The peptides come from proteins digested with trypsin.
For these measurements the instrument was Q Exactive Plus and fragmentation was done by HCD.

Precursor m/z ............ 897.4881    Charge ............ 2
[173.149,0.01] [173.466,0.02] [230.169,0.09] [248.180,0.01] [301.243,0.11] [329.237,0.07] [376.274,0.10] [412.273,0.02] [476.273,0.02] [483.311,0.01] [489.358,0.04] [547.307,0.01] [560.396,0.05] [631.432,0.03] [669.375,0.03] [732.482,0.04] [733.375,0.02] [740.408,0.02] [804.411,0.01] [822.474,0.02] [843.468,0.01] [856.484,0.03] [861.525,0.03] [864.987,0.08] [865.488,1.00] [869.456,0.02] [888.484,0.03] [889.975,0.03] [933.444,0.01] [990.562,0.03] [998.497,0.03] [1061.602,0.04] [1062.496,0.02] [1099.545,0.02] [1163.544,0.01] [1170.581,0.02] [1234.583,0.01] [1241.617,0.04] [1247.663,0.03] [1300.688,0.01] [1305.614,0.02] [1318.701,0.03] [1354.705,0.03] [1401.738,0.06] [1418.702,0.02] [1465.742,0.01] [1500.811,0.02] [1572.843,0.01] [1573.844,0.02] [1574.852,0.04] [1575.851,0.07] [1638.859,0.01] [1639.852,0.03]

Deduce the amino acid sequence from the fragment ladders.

The precursor appears at m/z 897.4881 with charge 2+; its neutral mass is 1792.962 Da.

From the C-terminus, the y series, with water plus one proton (19.018) as its origin:
y1 376.274: +357.256 = K(+229.16)
y2 489.358: +113.084 = L/I
y3 560.396: +71.038 = A
y4 631.432: +71.036 = A
y5 732.482: +101.050 = T
y6 861.525: +129.043 = E
y7 990.562: +129.037 = E
y8 1061.602: +71.040 = A
y 1247.663: +186.061 = a gap that could be W, or A + D, or E + G
y 1318.701: +71.038 = A
y 1465.742: +147.041 = M(+15.99)
From the end of the y ladder to the whole peptide (MH+): 328.23 = V with the terminal +229.16

Series: b; read from: N-terminus; start: a proton (1.007):
b1 329.237: +328.230 = V with the terminal +229.16
b2 476.273: +147.036 = M(+15.99)
b3 547.307: +71.034 = A
b 733.375: +186.068 = a gap that could be W, or A + D, or E + G
b 804.411: +71.036 = A
b 933.444: +129.033 = E
b 1062.496: +129.052 = E
b 1163.544: +101.048 = T
b 1234.583: +71.039 = A
b 1305.614: +71.031 = A
b 1418.702: +113.088 = L/I
Difference between MH+ less water and the last b ion: 357.26 = K(+229.16)

Putting the steps together: [+229.1629]-VM[+15.9949]A[186.068 Da]AEETAALK[+229.1629]. This is not a full sequence. L = Leu or Ile.

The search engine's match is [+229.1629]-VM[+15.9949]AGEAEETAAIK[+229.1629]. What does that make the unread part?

186.068: GE, 186.064 by calculation
The peptide's calculated mass is 1792.965 Da.

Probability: 0.99
Matched peaks: 376.274 (y1), 489.358 (y2), 560.396 (y3), 631.432 (y4), 732.482 (y5), 861.525 (y6), 990.562 (y7), 1061.602 (y8), 1247.663 (y10), 1318.701 (y11), 1465.742 (y12), 329.237 (b1), 476.273 (b2), 547.307 (b3), 733.375 (b5), 804.411 (b6), 933.444 (b7), 1062.496 (b8), 1163.544 (b9), 1234.583 (b10), 1305.614 (b11), 1418.702 (b12), 1300.688 (y11-H2O), 1401.738 (y12-CH4SO), 412.273 (b2-CH4SO), 483.311 (b3-CH4SO), 669.375 (b5-CH4SO), 740.408 (b6-CH4SO), 869.456 (b7-CH4SO), 998.497 (b8-CH4SO), 1099.545 (b9-CH4SO), 1170.581 (b10-CH4SO), 1241.617 (b11-CH4SO), 1354.705 (b12-CH4SO), 301.243 (a1), 865.488 (parent-CH4SO 2+), 888.484 (parent-H2O 2+), 230.169 (whole tag)